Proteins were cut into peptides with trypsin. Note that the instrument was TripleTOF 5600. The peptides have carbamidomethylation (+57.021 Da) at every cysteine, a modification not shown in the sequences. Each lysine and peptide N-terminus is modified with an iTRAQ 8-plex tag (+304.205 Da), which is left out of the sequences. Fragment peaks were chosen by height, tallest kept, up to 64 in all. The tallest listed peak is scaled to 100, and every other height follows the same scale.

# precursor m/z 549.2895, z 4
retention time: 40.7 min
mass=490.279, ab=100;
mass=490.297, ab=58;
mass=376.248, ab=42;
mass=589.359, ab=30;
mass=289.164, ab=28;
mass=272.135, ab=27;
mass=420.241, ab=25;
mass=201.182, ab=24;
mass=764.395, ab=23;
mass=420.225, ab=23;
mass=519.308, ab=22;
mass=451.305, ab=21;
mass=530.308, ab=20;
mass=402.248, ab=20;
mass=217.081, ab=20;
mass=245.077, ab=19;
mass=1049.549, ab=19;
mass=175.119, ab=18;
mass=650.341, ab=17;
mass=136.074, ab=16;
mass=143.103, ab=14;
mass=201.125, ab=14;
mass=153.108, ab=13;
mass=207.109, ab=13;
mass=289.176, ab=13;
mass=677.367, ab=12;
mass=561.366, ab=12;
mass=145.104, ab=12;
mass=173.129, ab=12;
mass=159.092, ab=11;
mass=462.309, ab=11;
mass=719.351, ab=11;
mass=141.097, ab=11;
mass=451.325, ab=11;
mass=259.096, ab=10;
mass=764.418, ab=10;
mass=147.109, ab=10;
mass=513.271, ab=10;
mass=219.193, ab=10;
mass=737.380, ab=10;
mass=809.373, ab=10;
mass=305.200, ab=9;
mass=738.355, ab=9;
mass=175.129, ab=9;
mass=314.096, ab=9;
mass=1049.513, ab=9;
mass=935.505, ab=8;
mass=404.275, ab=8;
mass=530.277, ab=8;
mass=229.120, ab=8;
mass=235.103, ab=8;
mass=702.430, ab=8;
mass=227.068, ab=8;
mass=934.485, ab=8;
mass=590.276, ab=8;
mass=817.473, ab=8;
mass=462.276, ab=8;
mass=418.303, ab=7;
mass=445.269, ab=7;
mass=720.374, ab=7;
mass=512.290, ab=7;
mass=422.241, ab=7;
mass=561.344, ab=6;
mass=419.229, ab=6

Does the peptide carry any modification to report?
The answer is no.

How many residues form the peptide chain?
Residue count: 17.

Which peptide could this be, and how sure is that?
{"ANVLDESLNGLSFQINR": "99%"}

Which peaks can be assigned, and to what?
175.119 y1 | 272.135 y2-NH3 | 289.164 y2 | 376.248 b1 | 402.248 y3 | 490.297 b2 | 513.271 y4-NH3 | 530.308 y4 | 561.366 a3 | 589.359 b3 | 677.367 y5 | 738.355 y13-NH3²⁺ | 764.395 y6 | 817.473 b5